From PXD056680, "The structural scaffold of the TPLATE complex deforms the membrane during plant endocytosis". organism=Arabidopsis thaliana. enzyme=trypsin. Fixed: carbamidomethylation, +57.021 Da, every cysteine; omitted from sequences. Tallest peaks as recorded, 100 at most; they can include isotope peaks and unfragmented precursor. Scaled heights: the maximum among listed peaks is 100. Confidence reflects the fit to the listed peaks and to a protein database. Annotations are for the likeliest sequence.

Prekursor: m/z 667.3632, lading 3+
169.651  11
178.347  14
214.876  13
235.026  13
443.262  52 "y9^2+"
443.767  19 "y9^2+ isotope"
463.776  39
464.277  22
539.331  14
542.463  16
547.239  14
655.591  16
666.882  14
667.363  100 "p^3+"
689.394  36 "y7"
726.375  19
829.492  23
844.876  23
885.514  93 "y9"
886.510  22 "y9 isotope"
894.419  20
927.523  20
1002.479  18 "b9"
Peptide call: EFPVTEDALLPVGTSLGVR
Assignment confidence: 60%